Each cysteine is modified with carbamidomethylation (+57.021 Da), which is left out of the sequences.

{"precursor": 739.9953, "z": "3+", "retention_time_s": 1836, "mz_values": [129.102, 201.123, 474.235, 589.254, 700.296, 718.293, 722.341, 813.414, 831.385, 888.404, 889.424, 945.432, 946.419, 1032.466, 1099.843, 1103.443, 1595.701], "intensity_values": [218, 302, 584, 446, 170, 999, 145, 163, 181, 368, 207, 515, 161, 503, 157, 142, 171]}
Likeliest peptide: DLKGPSSQEDESGGIEDSPDR - probable
Molecular formula: C88H140N26O41
Theoretical neutral mass: 2216.9669 Da
Share of listed intensity explained: 78%
Bonds covered: 8 of 20
Observed mass: 2216.964 Da
Residues whose order the peaks leave open: D1-Q8, E9-E11, S18-R21
Marked peaks: 718.293 (y6), 474.235 (y4), 945.432 (y9), 1032.466 (y10), 589.254 (y5), 888.404 (y8), 201.123 (a2), 831.385 (y7), 700.296 (y6-H2O), 813.414 (b8)

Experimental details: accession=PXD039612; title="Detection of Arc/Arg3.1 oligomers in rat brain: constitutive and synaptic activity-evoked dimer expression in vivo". Species of origin: Rattus norvegicus. Enzyme used for proteolysis: trypsin. Spectra were acquired by HCD fragmentation; the instrument was Orbitrap Exploris 480.